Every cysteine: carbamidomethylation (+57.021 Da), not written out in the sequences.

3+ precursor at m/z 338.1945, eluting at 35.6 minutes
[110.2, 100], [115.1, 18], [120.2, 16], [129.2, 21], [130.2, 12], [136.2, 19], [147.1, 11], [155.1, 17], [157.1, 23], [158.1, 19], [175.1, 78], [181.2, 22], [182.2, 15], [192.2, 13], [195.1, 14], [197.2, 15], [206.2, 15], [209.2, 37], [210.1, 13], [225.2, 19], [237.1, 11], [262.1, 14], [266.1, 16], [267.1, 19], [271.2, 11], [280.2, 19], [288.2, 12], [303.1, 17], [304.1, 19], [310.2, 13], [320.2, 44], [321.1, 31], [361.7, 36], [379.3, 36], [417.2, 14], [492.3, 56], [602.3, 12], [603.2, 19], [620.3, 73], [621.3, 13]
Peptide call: LAAHQGFLR (98%)
Monoisotopic mass: 1011.5614 Da
Precursor error: +0.3 ppm
Bond coverage: 5 of 8
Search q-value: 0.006
Stretches of unproven order: L1-A3, G6-F7
Peak assignments:
| m/z | ion |
|---|---|
| 175.1 | y1+ +R |
| 288.2 | y2+ +L |
| 492.3 | y4+ +GF |
| 620.3 | y5+ +Q |
| 379.3 | y6++ +H |
| 197.2 | b4++ |
| 417.2 | y3-H2O+ |
| 157.1 | a2+ or y1-H2O+ |
| 110.2 | immonium H |
| 120.2 | immonium F |
| 621.3 | y5+ M+1 |

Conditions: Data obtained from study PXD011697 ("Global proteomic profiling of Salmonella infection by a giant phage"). Sample: Salmonella phage SPN3US. Digestion protease: trypsin. MS used: Orbitrap Fusion Lumos. Expect fragment mass errors of up to 0.5 m/z.